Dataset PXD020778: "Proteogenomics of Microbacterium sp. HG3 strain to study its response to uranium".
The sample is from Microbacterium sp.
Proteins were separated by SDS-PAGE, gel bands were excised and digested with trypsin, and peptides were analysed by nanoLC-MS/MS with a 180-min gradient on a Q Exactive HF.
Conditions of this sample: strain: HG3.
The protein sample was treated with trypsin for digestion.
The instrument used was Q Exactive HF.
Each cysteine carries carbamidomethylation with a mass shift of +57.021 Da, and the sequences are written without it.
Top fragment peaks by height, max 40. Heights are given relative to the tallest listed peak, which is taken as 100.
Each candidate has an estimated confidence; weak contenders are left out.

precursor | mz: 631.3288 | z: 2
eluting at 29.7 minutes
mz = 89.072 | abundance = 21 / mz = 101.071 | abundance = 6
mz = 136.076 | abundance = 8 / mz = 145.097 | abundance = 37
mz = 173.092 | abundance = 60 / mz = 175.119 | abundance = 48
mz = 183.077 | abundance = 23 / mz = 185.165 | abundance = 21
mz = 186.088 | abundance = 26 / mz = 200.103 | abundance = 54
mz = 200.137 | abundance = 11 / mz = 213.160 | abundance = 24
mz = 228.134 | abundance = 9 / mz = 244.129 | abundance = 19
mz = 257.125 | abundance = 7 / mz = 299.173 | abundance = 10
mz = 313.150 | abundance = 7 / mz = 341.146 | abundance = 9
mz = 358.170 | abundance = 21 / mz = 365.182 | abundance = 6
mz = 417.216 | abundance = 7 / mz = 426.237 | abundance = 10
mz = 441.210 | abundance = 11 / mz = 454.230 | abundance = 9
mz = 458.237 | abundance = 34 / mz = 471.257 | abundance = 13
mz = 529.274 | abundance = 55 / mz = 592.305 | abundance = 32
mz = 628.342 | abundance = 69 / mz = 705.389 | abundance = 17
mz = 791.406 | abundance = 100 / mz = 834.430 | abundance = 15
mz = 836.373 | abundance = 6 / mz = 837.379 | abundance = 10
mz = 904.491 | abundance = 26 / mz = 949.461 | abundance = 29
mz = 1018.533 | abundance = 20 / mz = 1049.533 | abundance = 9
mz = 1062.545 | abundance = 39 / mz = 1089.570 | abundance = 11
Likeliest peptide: TAANLYVAPADR 0.99
Modifications: none | Formula: C55H88N16O18 | Calculated monoisotopic mass: 1260.6463 Da | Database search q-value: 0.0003 | Precursor neutral mass: 1260.643 Da | Order not shown by the fragments: T1-A2, P9-D11
Ions assigned: 175.12 y1, 458.24 y4, 529.27 y5, 628.34 y6, 791.41 y7, 904.49 y8, 1018.53 y9, 1089.57 y10, 173.09 b2, 244.13 b3, 358.17 b4, 471.26 b5, 441.21 y4-NH3, 341.15 b4-NH3, 454.23 b5-NH3, 145.10 a2, 186.09 AN internal, 228.13 NL internal, 257.13 AAN internal, 299.17 ANL internal, 136.08 imm. Y